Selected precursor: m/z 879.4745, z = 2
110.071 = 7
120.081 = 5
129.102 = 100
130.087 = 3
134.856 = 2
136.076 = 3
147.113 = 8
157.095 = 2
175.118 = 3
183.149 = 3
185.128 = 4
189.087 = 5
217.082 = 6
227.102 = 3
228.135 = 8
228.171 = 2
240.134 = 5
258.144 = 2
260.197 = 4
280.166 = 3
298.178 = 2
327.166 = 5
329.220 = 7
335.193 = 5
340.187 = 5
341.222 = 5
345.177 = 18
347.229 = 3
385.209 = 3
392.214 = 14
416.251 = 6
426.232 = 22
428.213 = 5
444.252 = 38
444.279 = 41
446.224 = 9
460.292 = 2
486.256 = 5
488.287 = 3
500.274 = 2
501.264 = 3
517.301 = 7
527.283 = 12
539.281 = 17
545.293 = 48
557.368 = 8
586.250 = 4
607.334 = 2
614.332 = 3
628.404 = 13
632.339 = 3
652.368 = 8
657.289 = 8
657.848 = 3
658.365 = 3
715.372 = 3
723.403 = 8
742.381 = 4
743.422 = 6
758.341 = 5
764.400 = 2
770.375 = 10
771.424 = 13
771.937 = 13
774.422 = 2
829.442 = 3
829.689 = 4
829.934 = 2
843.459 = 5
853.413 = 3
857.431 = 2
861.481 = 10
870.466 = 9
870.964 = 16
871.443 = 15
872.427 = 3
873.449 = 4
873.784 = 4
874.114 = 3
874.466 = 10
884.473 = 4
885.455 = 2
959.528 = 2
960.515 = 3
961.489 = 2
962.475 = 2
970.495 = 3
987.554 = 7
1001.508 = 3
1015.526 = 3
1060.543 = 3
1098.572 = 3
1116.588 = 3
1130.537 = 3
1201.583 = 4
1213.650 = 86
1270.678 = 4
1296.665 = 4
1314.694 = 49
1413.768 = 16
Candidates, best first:
1. SEKVTPEIMDALPSLK	0.99
Modified residues: none; Chemical formula: C77H132N18O26S; Precursor mass error: +3.6 ppm; Matched intensity: 72%; Cleavages seen: 14 of 15; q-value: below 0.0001; Protein match: D-3-phosphoglycerate dehydrogenase (Amuc_0705, B2UQ07); Position in protein: 50-65; Precursor neutral mass: 1756.934 Da
Assignments:
129.102	y1-H2O
1213.650	y11
1314.694	y12
545.293	b5
444.279	y4
444.252	b4
426.232	b4-H2O
345.177	b3
870.964	precursor-NH3 2+
1413.768	y13
771.424	y14 2+
628.404	y6
527.283	b5-H2O
874.466	y8
870.466	precursor-H2O 2+
147.113	y1
657.289	int. PEIMDA
557.368	y5
517.301	a5
987.554	y9
329.220	y3-H2O
743.422	y7
416.251	a4
217.082	b2
340.187	int. PEI
240.134	int. EK-H2O
189.087	a2
327.166	b3-H2O
185.128	int. AL
260.197	y2
586.250	int. PEIMD
1296.665	b12-H2O
1201.583	b11
884.473	b8
1116.588	y10
347.229	y3
130.087	y1-NH3
1098.572	y10-H2O
657.848	y12 2+
227.102	int. PE
280.166	int. VTP-H2O
1015.526	b9
1130.537	b10
857.431	y8-NH3
298.178	int. VTP
228.171	int. KV
607.334	y11 2+
258.144	int. EK

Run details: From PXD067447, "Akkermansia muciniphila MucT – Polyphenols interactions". This sample is of Akkermansia muciniphila ATCC BAA-835 origin. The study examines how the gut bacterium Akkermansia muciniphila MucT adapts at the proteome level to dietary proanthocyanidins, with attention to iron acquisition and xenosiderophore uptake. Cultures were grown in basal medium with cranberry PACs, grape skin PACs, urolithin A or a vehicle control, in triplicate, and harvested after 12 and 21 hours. Experimental condition: strain: MucT (ATCC BAA-835); material: cells; medium: basal medium; treatment: vehicle control; time: 21 h. Peptides were produced with trypsin as the protease. The spectra come from Orbitrap Exploris 480, and fragmentation was by HCD.